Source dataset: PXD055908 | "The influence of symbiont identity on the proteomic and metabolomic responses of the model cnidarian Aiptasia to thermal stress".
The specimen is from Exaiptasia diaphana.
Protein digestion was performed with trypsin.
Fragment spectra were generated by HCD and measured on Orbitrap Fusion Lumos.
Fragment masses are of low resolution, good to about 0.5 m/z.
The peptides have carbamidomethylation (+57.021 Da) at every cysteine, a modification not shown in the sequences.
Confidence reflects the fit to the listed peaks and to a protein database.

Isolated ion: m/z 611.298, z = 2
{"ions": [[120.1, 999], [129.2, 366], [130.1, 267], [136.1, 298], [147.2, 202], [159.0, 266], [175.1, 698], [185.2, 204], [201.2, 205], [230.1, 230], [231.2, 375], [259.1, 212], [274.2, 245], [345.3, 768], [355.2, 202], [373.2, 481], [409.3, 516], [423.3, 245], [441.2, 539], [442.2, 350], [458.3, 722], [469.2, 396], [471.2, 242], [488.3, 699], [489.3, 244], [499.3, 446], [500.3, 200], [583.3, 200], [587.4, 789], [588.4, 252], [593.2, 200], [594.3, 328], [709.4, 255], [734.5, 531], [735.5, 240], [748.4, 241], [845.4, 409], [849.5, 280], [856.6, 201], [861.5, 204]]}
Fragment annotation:
- F immonium, 120.1
- y5, 587.4
- y3, 345.3
- y4, 458.3
- b4, 488.3
- y1, 175.1
- y6, 734.5
- b3, 373.2
- a2, 231.2
- y7, 849.5
- y5 13C, 588.4
- y2, 274.2
- b4 13C, 489.3
- b4-NH3, 471.2
- y6 13C, 735.5
- b2, 259.1
- b3-H2O, 355.2
Matches:
- (pyro)-QFNDFEIAVR, confident
PTMs: cyclisation to pyroglutamate on the N-terminus
Chemical formula: C56H80N14O17
Share of listed intensity explained: 54%
Bonds covered: 8 of 9
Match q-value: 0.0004
Order taken from the database: Q1-F2